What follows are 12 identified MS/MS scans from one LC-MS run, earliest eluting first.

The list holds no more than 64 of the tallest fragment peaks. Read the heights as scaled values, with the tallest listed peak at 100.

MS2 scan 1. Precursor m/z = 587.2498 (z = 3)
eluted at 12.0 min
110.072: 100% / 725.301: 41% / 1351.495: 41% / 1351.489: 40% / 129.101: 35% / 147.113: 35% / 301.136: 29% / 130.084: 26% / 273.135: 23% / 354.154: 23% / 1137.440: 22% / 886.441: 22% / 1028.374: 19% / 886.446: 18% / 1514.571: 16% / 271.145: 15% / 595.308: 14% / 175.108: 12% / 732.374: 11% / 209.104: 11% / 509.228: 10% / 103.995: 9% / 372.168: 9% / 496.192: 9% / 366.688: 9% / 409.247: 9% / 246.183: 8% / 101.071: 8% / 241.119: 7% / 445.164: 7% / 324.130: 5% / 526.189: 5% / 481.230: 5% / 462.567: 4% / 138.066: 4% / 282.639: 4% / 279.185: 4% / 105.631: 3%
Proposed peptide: HYAHTDC[+45.9877]PGHADYVK
Reliability: 99%
Runners-up: n/a
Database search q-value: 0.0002
Interpreted peaks: imm(H) (110.072), y1-NH3 (130.084), y1 (147.113), int. AH (209.104), y2 (246.183), a2 (273.135), b2 (301.136), int. HAD (324.130), b3-H2O (354.154), y6^2+ (366.688), b3 (372.168), y3 (409.247), a4 (481.230), b4 (509.228), y5 (595.308), b6 (725.301), y6 (732.374), y8 (886.441), b9 (1028.374), b12 (1351.495), b13 (1514.571)

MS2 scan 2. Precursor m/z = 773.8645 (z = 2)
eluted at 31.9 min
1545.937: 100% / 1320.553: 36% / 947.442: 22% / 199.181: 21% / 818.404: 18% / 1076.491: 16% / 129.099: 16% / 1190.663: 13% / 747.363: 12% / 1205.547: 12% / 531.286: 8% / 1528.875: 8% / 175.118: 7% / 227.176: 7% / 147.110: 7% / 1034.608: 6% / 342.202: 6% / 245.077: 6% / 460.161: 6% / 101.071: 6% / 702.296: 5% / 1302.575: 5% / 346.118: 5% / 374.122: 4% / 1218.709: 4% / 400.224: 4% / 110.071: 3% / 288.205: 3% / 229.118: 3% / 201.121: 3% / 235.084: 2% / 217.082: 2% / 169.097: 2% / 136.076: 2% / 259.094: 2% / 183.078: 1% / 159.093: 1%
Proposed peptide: ILDEEEATDNELR
Reliability: 99%
Runners-up: n/a
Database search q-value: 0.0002
Interpreted peaks: y1 (175.118), a2 (199.181), int. TD (217.082), b2 (227.176), int. LD (229.118), int. DE (245.077), int. EE (259.094), y2 (288.205), b3 (342.202), int. DEE (374.122), y3-NH3 (400.224), y4 (531.286), y6 (747.363), y7 (818.404), y8 (947.442), y9 (1076.491), y10 (1205.547), y11 (1320.553)

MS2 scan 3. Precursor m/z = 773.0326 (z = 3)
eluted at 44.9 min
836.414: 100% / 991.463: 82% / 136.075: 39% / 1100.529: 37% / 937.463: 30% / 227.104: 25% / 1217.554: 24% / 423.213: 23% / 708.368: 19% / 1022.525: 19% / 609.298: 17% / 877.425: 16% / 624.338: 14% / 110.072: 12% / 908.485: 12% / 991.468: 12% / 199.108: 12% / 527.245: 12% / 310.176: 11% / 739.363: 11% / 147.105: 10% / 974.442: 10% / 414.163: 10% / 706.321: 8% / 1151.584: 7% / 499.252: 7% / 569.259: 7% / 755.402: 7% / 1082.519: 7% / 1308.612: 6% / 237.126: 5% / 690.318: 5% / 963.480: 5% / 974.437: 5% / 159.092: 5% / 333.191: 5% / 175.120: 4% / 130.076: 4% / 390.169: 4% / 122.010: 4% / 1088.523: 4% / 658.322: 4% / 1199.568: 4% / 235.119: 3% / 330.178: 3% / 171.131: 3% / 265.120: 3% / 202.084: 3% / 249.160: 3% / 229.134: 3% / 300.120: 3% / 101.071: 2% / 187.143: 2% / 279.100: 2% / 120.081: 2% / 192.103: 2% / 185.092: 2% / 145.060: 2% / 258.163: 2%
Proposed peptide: WVHPEIDNPEYTPDSNIYK
Reliability: 99%
Runners-up: n/a
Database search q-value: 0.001
Interpreted peaks: imm(H) (110.072), imm(Y) (136.075), imm(W) (159.092), int. TP (199.108), int. SN (202.084), int. PE (227.104), int. HP (235.119), int. YT-CO (237.126), a2 (258.163), int. YT (265.120), int. PDS (300.120), y2 (310.176), int. PEY (390.169), int. PDSN (414.163), b3 (423.213), int. PDSNI (527.245), int. PEIDN (569.259), y5 (624.338), y6 (739.363), y7 (836.414), b7 (877.425), y8 (937.463), b8-NH3 (974.437), b8 (991.463), y9-H2O (1082.519), b9 (1088.523), y9 (1100.529), b10 (1217.554), y11-H2O (1308.612)

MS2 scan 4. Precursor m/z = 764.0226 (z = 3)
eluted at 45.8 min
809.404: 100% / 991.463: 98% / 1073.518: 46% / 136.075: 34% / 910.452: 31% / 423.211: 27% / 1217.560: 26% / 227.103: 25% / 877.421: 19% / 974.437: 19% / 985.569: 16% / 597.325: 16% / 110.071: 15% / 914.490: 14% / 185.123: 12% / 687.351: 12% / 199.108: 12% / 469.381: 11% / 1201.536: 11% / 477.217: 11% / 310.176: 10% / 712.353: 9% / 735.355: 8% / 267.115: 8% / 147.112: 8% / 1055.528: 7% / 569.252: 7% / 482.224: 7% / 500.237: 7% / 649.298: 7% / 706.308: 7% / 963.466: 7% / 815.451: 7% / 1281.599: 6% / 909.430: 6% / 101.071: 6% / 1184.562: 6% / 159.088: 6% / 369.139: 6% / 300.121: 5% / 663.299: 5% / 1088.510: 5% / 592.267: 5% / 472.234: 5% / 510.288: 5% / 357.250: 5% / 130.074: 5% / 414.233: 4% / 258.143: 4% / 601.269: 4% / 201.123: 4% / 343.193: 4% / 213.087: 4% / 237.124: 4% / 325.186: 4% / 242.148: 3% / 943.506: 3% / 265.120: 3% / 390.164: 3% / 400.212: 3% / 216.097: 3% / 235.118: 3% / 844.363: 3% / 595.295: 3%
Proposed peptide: WVHPEIDNPEYTPDSSIYK
Reliability: 90%
Runners-up: n/a
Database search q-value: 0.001
Interpreted peaks: imm(H) (110.071), imm(Y) (136.075), y1 (147.112), int. TP (199.108), int. SI (201.123), int. PD (213.087), int. PE (227.103), int. HP (235.118), int. YT-CO (237.124), int. YT (265.120), int. PDS (300.121), y2 (310.176), int. PEY (390.164), b3 (423.211), int. PDSSI (500.237), y4 (510.288), y5 (597.325), int. PDSSIY (663.299), y6 (712.353), y7 (809.404), b7 (877.421), y8 (910.452), a8 (963.466), b8-NH3 (974.437), b8 (991.463), y9 (1073.518), b9 (1088.510), b10 (1217.560), y11-H2O (1281.599)

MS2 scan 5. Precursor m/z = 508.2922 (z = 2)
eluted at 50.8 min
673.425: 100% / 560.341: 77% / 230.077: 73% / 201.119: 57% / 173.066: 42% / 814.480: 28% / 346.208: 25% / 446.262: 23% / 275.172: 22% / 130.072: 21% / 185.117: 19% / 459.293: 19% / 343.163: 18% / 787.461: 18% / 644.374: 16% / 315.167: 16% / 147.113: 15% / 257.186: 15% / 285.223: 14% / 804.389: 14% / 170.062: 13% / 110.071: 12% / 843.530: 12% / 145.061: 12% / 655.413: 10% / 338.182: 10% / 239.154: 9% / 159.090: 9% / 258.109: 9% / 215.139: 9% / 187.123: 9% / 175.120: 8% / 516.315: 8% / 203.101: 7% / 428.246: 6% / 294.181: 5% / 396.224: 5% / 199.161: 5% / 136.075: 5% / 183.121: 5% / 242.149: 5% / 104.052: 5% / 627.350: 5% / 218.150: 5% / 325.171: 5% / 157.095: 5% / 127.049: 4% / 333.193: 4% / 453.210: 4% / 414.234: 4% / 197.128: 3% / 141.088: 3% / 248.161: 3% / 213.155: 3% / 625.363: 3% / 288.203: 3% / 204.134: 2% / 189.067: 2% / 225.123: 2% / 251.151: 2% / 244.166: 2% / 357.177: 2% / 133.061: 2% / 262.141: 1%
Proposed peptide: DGGLLTLAGAK
Reliability: 99%
Runners-up: n/a
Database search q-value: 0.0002
Interpreted peaks: a2 (145.061), y1 (147.113), int. LT-H2O (197.128), int. LT (215.139), y2 (218.150), b3 (230.077), int. LAG (242.149), y3 (275.172), a4 (315.167), b4 (343.163), y4 (346.208), y5 (459.293), y6 (560.341), y7-H2O (655.413), y7 (673.425), y9 (843.530)

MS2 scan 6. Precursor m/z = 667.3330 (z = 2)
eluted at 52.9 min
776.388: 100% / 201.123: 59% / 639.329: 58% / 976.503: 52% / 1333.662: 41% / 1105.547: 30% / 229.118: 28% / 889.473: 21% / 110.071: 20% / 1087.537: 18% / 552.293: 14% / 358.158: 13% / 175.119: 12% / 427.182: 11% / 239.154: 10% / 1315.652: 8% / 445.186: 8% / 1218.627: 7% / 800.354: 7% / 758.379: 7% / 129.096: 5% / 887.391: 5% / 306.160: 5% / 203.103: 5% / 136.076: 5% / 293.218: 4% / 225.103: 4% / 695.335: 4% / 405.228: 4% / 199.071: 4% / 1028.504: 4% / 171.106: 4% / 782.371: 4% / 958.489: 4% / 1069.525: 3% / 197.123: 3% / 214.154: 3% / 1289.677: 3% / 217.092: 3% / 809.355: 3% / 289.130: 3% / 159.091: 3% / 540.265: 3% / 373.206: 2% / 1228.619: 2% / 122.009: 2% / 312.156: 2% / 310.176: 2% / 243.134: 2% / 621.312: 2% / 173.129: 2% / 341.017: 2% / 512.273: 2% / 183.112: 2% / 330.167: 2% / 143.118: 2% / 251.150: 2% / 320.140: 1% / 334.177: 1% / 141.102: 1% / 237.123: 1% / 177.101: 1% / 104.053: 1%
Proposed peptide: DLESLHSFVMR
Reliability: 99%
Runners-up: n/a
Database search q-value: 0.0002
Interpreted peaks: imm(M) (104.053), imm(H) (110.071), y1 (175.119), a2 (201.123), b2 (229.118), int. LE (243.134), int. LH (251.150), y2-NH3 (289.130), y2 (306.160), a3 (330.167), int. SFV (334.177), b3 (358.158), y3 (405.228), b4-H2O (427.182), b5-H2O (540.265), y4 (552.293), y5-H2O (621.312), y5 (639.329), b6 (695.335), y6-H2O (758.379), y6 (776.388), b7 (782.371), y7 (889.473), y8-H2O (958.489), y8 (976.503), b9 (1028.504), y9-H2O (1087.537), y9 (1105.547), y10 (1218.627), p (1333.662)

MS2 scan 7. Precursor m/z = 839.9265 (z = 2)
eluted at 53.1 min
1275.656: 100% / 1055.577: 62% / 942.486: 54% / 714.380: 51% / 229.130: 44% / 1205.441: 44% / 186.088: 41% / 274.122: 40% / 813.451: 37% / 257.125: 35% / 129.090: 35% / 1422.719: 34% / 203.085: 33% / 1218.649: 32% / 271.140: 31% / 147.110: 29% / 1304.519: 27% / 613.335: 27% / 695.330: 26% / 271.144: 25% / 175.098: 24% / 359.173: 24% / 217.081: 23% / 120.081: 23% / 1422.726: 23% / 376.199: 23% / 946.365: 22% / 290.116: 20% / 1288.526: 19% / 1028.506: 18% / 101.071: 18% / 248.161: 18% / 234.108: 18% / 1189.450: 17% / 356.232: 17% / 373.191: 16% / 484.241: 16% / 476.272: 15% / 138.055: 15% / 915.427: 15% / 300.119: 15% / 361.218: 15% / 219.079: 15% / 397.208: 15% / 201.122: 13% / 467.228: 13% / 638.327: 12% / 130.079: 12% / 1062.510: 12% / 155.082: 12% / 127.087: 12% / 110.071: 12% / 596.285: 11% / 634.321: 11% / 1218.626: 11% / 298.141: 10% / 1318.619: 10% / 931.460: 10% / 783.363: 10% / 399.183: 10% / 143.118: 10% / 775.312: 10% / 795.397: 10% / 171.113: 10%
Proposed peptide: GAGAFGYLEVTHDITK
Reliability: 99%
Runners-up: n/a
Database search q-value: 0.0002
Interpreted peaks: a2 (101.071), imm(H) (110.071), imm(F) (120.081), y1 (147.110), b3 (186.088), a4 (229.130), y2 (248.161), b4 (257.125), int. EVTH (467.228), y4 (476.272), y5 (613.335), y11^2+ (638.327), y6 (714.380), y7 (813.451), y8 (942.486), y9 (1055.577), y10 (1218.626), y11 (1275.656), b13 (1318.619), y12 (1422.726)

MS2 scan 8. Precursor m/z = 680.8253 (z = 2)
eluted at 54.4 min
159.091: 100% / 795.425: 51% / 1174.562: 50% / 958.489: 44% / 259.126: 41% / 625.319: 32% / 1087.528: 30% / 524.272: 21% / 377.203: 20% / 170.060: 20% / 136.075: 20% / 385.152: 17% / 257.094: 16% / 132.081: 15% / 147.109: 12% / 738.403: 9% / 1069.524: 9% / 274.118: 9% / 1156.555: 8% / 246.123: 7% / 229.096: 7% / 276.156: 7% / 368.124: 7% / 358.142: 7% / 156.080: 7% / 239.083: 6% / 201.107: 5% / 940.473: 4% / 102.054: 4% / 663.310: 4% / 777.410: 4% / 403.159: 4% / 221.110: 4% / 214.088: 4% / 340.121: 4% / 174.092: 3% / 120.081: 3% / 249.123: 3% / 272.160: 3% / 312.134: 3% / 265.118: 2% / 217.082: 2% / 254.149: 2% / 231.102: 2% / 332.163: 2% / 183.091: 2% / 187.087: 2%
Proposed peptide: WSEYGLTFTEK
Reliability: 99%
Runners-up: n/a
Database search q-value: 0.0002
Interpreted peaks: imm(E) (102.054), imm(F) (120.081), imm(Y) (136.075), imm(W) (159.091), int. SE (217.082), a2 (246.123), int. TF (249.123), int. GLT-H2O (254.149), y2-NH3 (259.126), int. GLT (272.160), b2 (274.118), y2 (276.156), y3 (377.203), b3-H2O (385.152), b3 (403.159), y4 (524.272), y5 (625.319), y6 (738.403), y7-H2O (777.410), y7 (795.425), y8-H2O (940.473), y8 (958.489), y9-H2O (1069.524), y9 (1087.528), y10-H2O (1156.555), y10 (1174.562)

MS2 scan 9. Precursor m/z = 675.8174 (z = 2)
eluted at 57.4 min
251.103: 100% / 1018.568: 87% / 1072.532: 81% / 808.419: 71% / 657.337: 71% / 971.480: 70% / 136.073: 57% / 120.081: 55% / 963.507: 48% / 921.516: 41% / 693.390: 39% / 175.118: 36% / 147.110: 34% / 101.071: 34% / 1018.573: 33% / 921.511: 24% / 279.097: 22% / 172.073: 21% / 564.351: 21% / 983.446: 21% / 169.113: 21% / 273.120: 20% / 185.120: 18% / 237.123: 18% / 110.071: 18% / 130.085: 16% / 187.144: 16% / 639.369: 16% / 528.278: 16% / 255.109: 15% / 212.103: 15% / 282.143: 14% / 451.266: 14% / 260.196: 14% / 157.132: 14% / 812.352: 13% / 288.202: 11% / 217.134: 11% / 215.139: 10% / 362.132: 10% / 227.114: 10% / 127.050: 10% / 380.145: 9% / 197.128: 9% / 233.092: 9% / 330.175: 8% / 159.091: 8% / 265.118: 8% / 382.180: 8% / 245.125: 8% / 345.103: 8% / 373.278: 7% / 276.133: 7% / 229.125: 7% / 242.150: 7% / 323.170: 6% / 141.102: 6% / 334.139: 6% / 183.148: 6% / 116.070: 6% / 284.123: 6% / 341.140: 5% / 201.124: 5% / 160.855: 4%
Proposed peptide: DYTYDELLYR
Reliability: 98%
Runners-up: n/a
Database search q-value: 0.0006
Protein match: Eukaryotic translation initiation factor 2 subunit 2 (EIF2S2, A0AAD8FYB8)
Interpreted peaks: imm(Y) (136.073), y1 (175.118), a2 (251.103), b2 (279.097), b3-H2O (362.132), b3 (380.145), y3 (451.266), y4 (564.351), y5 (693.390), y6 (808.419), y7 (971.480), y8 (1072.532)

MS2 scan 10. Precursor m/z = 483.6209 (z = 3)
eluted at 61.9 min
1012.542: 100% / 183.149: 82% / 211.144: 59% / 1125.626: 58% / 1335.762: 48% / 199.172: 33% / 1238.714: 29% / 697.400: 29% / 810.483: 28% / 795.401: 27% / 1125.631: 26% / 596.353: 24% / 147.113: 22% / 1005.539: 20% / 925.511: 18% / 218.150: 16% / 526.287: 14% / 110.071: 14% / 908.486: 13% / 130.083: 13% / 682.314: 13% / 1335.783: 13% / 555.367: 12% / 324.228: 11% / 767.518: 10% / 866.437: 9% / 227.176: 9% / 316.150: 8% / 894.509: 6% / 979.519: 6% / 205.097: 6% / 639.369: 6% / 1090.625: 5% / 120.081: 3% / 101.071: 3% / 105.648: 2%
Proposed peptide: IPLLSDLTHQIAK
Reliability: 99%
Runners-up: n/a
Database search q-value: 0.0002
Protein match: thioredoxin-dependent peroxiredoxin (Prdx4, A0AAD8DHI8)
Interpreted peaks: imm(Q) (101.071), imm(H) (110.071), y1 (147.113), a2 (183.149), b2 (211.144), y2 (218.150), int. LL (227.176), int. LSD (316.150), b3 (324.228), int. PLLSD (526.287), y5 (596.353), b6 (639.369), y6 (697.400), y7 (810.483), y8-NH3 (908.486), y8 (925.511), y9 (1012.542), y10 (1125.626), y11 (1238.714), y12 (1335.762)

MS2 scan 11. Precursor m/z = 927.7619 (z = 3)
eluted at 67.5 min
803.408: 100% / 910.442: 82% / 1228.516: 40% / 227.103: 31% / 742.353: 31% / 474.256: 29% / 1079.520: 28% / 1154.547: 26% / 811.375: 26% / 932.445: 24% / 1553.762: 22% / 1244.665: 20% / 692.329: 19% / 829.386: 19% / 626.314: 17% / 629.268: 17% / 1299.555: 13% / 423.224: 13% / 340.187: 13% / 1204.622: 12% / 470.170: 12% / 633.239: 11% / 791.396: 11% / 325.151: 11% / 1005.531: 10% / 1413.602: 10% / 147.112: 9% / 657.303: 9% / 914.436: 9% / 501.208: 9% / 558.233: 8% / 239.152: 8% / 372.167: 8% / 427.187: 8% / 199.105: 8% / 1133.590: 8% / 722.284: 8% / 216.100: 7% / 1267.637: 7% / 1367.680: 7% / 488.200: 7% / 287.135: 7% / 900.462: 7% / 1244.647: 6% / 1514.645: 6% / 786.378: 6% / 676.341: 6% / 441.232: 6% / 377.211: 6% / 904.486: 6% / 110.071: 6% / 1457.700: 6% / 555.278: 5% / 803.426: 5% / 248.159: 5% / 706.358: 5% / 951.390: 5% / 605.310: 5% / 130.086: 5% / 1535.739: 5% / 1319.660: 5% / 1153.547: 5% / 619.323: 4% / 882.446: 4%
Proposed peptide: AYHEQLSVPEITNAC[+45.9877]FEPSNQMVK
Reliability: 99%
Runners-up: n/a
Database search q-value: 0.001
Interpreted peaks: imm(H) (110.071), y1-NH3 (130.086), y1 (147.112), int. PE (227.103), int. TNA (287.135), int. PEI (340.187), b3 (372.167), int. PEIT (441.232), b4 (501.208), int. PEITN (555.278), int. YHEQ (558.233), y5 (619.323), int. PEITNA (626.314), b5 (629.268), int. PSNQMV (657.303), y6 (706.358), b6 (742.353), y7-NH3 (786.378), y7 (803.408), b7-H2O (811.375), b7 (829.386), b8-H2O (910.442), y8-H2O (914.436), y8 (932.445), y9 (1079.520), b10 (1154.547), y10 (1228.516), b11 (1267.637), y11 (1299.555), y12 (1413.602), y13 (1514.645), b14-H2O (1535.739), b14 (1553.762)

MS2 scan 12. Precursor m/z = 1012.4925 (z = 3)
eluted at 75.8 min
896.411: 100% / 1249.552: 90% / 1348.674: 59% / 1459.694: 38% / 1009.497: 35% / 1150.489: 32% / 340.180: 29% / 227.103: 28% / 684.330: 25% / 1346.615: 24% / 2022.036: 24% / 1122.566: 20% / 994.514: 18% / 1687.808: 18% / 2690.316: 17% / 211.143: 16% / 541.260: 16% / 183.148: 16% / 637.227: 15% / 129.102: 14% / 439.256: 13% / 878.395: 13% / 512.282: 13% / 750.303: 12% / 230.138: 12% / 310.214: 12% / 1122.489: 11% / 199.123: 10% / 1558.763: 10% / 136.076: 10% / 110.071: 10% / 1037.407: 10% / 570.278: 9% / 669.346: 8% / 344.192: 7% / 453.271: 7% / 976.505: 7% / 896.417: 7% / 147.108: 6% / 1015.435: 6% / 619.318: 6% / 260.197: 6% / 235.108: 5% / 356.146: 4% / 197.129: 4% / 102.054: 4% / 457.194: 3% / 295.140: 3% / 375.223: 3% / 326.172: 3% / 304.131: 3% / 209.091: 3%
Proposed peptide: YASIC[+45.9877]QMHGIVPIVEPEILPDGDHDLK
Reliability: 99%
Runners-up: n/a
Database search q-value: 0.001
Interpreted peaks: imm(E) (102.054), imm(H) (110.071), y1-H2O (129.102), imm(Y) (136.076), int. PI-CO (183.148), int. VP (197.129), int. EP-H2O (209.091), int. PI (211.143), int. EP (227.103), b2 (235.108), y2 (260.197), b3-H2O (304.131), int. IVP (310.214), int. VEP (326.172), int. EPE (356.146), y3 (375.223), int. PIVE (439.256), int. PEIL (453.271), y4 (512.282), y6 (684.330), y8-H2O (878.395), y8 (896.411), y9 (1009.497), b9 (1037.407), a10 (1122.489), y10 (1122.566), b10 (1150.489), b11 (1249.552), b12 (1346.615), y12 (1348.674), b13 (1459.694), b14 (1558.763), b15 (1687.808)

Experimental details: The sample was sourced from Acipenser baerii. Comparative proteomic study of eggs and ovarian fluid collected from the same five hormonally stimulated Siberian sturgeon females in the spawning season. The aim was to characterise the protein composition of both materials and identify differentially abundant proteins and their functions. The digestion used trypsin. The peptides were measured on Orbitrap Exploris 480.